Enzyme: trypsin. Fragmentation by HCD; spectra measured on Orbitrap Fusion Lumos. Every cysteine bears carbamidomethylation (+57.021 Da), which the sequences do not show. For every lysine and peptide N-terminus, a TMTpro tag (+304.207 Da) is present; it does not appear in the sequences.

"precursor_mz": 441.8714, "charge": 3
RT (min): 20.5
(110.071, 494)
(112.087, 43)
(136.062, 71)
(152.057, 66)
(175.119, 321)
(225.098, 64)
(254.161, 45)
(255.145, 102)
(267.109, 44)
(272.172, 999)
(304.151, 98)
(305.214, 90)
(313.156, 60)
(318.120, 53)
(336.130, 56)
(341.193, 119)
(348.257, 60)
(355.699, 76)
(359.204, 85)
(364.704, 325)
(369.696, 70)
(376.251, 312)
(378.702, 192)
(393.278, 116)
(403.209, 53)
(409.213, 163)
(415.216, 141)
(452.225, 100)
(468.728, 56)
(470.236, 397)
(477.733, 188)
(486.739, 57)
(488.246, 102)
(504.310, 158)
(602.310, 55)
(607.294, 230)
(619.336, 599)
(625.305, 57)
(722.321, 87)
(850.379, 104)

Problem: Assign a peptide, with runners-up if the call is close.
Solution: AQDHES(+79.97)PR (99%)

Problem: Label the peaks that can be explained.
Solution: 110.071 H immonium; 112.087 R-NH3 immonium; 175.119 y1; 254.161 y2-H2O; 255.145 y2-NH3; 267.109 int. HE; 272.172 y2; 304.151 y5-H3PO4++; 305.214 tag ion; 341.193 y3-H3PO4; 348.257 a1; 369.696 b4-H2O++; 376.251 b1; 378.702 b4++; 409.213 p-H3PO4+++; 470.236 y4-H3PO4; 477.733 b6-H3PO4++; 504.310 b2; 602.310 b3-NH3; 607.294 y5-H3PO4; 619.336 b3; 722.321 y6-H3PO4; 850.379 y7-H3PO4